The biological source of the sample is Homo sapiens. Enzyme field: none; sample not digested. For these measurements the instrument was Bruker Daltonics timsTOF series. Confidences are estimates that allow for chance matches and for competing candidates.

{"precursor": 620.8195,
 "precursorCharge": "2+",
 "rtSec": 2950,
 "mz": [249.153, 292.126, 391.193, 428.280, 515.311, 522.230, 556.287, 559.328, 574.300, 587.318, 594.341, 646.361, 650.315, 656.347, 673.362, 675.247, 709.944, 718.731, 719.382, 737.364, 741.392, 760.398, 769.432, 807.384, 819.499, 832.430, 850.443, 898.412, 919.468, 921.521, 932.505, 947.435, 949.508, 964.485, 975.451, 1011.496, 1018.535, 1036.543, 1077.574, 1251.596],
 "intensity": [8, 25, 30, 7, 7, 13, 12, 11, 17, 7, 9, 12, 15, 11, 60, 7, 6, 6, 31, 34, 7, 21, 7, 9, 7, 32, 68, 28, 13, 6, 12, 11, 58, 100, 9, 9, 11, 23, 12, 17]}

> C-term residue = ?
Tryptophan [W].

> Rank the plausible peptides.
#1 YINMKSLVSW (confidence 99%)

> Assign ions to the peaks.
249.15 = a2; 292.13 = y2; 391.19 = b3; 428.28 = int. KSLV; 522.23 = b4; 650.32 = b5; 737.36 = b6; 832.43 = b7-H2O; 850.44 = b7; 921.52 = a8; 947.44 = y8-NH3; 949.51 = b8; 964.49 = y8; 1018.54 = b9-H2O; 1036.54 = b9; 1077.57 = y9